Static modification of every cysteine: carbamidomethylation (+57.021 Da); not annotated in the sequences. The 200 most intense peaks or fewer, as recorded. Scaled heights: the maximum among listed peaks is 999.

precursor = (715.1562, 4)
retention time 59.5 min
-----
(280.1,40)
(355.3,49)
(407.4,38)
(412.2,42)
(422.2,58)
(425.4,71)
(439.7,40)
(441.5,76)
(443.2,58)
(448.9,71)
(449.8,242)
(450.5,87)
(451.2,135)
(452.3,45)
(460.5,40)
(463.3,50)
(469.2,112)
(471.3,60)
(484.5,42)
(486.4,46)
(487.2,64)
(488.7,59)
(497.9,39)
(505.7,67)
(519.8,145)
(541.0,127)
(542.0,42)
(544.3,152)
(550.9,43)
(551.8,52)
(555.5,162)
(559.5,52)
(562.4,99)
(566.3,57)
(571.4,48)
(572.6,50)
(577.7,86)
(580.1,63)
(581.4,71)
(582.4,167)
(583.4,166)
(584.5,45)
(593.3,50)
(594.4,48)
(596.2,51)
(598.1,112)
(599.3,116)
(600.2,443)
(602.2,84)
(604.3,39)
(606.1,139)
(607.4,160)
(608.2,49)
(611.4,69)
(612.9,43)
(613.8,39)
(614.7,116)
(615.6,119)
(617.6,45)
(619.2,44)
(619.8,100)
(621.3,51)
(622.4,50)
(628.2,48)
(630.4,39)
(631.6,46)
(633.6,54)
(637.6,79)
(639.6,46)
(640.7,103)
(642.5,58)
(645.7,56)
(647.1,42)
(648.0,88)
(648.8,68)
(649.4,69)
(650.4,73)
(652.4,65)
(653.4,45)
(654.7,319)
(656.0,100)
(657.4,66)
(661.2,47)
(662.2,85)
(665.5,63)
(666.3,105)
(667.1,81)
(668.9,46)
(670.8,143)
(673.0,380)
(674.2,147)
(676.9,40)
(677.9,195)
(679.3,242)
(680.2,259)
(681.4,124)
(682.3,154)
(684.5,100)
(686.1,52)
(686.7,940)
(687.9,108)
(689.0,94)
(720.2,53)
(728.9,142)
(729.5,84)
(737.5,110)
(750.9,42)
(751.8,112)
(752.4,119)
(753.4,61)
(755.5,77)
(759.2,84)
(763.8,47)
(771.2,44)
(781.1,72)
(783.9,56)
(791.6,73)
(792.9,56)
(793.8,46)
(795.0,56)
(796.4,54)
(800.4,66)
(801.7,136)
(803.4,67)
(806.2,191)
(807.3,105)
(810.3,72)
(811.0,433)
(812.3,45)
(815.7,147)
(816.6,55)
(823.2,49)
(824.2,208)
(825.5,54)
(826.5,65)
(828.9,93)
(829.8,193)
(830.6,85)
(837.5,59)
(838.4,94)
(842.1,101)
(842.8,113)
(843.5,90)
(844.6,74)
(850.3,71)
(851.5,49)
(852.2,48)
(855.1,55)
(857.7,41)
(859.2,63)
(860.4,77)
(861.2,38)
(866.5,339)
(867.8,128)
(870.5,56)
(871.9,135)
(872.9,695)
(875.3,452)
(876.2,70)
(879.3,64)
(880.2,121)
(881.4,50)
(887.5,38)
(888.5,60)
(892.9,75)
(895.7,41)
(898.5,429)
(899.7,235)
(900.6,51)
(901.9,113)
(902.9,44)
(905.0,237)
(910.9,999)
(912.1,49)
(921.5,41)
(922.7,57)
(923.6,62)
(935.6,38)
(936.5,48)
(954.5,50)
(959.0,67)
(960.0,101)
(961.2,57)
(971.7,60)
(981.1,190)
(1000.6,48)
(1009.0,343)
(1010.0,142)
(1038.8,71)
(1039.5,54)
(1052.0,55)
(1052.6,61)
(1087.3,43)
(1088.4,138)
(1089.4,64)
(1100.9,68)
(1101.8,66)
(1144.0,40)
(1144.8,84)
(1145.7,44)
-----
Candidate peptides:
- DKKAKIASPVAEYVEKTTPGEKKVLQ [near certain]
Modified residues: none
Chemical formula: C128H217N33O40
Monoisotopic mass: 2856.5961 Da
Error: -0.1 ppm
Share of listed intensity explained: 24%
Backbone bonds with an ion: 12 of 25
From protein: Valine--tRNA ligase (vas2, O75005)
Species: Schizosaccharomyces pombe
Matched peaks: 898.5 y8 | 728.9 y13 2+ | 875.3 y15 2+ | 910.9 y16 2+ | 960.0 y17 2+ | 1009.0 y18 2+ | 673.0 y18 3+ | 443.2 b4 | 571.4 b5 | 684.5 b6 | 755.5 b7 | 519.8 b10 2+ | 555.5 b11 2+ | 815.7 b15 2+ | 686.7 b19 3+ | 737.5 b7-H2O | 801.7 y7 or y14-H2O 2+ | 899.7 y8 iso1

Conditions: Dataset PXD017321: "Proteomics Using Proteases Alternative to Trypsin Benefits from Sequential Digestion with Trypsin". Organism(s): Schizosaccharomyces pombe OY26. Sample conditions: strain: oy26; material: whole cell lysate; extract: in-gel digest with AspN. Proteolysis was carried out with Asp-N. The instrument in this experiment was LTQ Orbitrap Elite; ions were fragmented by CID. Low-resolution MS/MS; allow 0.5 m/z on fragment masses.